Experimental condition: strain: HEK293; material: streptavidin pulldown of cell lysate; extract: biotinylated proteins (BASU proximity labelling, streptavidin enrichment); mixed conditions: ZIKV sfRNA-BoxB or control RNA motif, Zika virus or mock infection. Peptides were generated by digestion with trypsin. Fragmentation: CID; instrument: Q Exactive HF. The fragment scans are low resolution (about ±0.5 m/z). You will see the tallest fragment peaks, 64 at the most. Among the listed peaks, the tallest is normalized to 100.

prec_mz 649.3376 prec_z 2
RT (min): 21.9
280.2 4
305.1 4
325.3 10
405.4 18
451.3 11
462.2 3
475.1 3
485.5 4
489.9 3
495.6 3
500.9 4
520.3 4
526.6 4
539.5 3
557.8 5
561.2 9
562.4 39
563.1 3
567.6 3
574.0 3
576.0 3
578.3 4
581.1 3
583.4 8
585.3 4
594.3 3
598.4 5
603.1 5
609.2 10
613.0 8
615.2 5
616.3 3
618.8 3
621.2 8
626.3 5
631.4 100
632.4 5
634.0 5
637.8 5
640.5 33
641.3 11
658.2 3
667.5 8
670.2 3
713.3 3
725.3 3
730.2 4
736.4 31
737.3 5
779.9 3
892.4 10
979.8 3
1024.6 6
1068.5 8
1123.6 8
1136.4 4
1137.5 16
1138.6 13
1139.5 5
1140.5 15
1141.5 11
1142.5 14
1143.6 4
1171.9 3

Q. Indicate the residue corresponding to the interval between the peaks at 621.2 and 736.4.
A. Gap 115.2: aspartate (D), residue mass 115.0.

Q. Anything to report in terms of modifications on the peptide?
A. The answer is yes: a TMTpro tag on the N-terminus.

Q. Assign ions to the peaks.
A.
y5 562.4
y8 +SQD 892.4
b3 +[TMTpro]-TSQ 621.2
b4 +D 736.4
b7 +SSN 1024.6
b8 +V 1123.6
p-H2O(2+) 640.5
b4 13C 737.3

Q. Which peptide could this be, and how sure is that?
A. [TMTpro]-TSQDSSNVR
Confidence: very high, 98%

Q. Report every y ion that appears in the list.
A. y5 and y8.

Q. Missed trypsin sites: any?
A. No missed sites.